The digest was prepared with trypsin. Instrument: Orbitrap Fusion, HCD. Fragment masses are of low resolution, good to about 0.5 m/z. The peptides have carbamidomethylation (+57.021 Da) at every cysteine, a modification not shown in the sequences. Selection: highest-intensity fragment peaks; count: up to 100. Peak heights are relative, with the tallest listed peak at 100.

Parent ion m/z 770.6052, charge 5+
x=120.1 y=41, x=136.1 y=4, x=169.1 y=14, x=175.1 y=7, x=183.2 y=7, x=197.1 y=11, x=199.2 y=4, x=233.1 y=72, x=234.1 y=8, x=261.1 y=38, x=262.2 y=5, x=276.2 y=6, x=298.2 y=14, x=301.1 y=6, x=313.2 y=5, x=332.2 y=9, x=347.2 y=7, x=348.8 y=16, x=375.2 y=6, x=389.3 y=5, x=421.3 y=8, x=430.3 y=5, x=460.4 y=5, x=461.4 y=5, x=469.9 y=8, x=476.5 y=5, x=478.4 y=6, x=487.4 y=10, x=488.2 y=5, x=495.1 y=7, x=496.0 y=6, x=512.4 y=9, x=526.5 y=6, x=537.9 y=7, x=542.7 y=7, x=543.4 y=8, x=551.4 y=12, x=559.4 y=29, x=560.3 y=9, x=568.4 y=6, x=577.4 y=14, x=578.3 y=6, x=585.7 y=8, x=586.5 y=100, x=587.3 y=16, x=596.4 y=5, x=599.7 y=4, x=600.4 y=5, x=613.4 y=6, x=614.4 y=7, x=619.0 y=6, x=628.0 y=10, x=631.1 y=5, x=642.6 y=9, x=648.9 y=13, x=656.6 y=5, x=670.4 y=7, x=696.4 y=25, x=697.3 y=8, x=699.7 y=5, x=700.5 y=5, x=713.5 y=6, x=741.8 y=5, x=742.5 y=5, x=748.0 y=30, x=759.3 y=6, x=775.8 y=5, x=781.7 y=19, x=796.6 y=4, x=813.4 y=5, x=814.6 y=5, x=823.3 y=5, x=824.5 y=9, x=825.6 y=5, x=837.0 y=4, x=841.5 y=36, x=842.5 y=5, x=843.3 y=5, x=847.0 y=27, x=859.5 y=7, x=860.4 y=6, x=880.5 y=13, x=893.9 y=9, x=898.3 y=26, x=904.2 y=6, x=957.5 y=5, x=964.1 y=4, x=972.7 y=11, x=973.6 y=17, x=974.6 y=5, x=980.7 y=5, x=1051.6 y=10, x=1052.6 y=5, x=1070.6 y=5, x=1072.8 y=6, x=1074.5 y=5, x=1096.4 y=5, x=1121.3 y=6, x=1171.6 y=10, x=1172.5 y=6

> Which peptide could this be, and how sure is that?
IFAGVDLTRQPLPVTPTVHYNMGGIPTNYHGEVVR (confident)

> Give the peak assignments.
586.5: y10^2
233.1: a2
120.1: imm F
261.1: b2
748.0: y20^3
559.4: y5
847.0: y23^3
696.4: y6
781.7: y21^3
973.6: b9 or y8
348.8: y6^2
648.9: y17^3
551.4: b10^2
972.7: y17^2
487.4: b9^2 or y8^2
1171.6: y10
893.9: b25^3
332.2: b3
560.3: y5+i
697.3: y6+i
859.5: y7
175.1: y1
1172.5: y10+i
1072.8: y19^2
389.3: b4
1074.5: y9
136.1: imm Y

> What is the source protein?
Succinate dehydrogenase flavoprotein subunit (sdhA, A0ABU5LS17, Sphingomonas sanguinis), residues 341 to 375 (not unique: other genes encoding it, 4).

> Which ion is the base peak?
The annotation at m/z 586.5 is y10^2, which stands for the last 10 residues (PTNYHGEVVR), charge 2+.